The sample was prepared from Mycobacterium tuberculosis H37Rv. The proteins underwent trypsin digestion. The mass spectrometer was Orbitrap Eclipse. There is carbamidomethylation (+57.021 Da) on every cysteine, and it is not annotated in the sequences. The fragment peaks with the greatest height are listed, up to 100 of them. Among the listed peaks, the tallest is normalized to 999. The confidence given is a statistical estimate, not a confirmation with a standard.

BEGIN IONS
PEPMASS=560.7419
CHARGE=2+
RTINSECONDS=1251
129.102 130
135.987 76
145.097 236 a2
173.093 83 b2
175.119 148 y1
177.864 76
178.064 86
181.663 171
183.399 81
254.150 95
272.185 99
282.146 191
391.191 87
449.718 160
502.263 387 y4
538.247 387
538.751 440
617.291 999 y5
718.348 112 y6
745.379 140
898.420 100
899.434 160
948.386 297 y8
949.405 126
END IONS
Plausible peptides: {"TADDTDPTER": 0.99}
Molecular formula: C43H69N13O22 | Monoisotopic mass: 1119.4680 Da | Matched intensity: 46% | Cleavages seen: 5 of 9 | Protein: Ribosome small subunit-dependent GTPase A (Rv3228, O05873) | Taxon: Mycobacterium tuberculosis | Measured neutral mass: 1119.469 Da